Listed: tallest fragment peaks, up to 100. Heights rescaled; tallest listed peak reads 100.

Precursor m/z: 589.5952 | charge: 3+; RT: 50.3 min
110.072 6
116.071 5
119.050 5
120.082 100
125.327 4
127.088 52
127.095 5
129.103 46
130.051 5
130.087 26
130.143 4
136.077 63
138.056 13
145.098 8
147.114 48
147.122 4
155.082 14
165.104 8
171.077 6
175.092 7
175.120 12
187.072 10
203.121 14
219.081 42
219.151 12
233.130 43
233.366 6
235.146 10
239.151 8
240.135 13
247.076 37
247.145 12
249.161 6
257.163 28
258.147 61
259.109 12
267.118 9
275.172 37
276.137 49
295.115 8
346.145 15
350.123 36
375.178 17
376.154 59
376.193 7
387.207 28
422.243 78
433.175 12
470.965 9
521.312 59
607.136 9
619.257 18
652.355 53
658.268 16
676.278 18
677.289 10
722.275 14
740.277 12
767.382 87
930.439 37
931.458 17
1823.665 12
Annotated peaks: 120.08 = imm(F), 129.10 = y1-H2O, 130.09 = y1-NH3, 136.08 = imm(Y), 147.11 = y1, 155.08 = b2-CH4SO, 187.07 = internal-GE, 219.08 = b2, 219.15 = internal-VF-CO, 247.08 = internal-DM, 247.15 = internal-VF, 257.16 = y2-H2O, 258.15 = y2-NH3, 275.17 = y2, 276.14 = internal-FQ, 346.15 = internal-DMV, 350.12 = b3, 376.15 = internal-PYD, 422.24 = y3, 433.18 = internal-GPYD, 521.31 = y4, 619.26 = b6-CH4SO, 652.36 = y5, 676.28 = b7-CH4SO, 722.28 = b7-H2O, 740.28 = b7, 767.38 = y6, 930.44 = y7
Top candidate: AM[Oxidation]MFGEGPYDMVFQK
Confidence: high
Next best: none found
Modifications: oxidation on M2
Elemental formula: C79H115N17O23S3
Monoisotopic mass: 1765.7514 Da
Precursor mass error: +7.0 ppm
Taxon: Homo sapiens
Observed mass: 1765.764 Da
Order taken from the database: A1-M2, F4-G7

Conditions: Sample: Homo sapiens. The peptide ions were fragmented by HCD.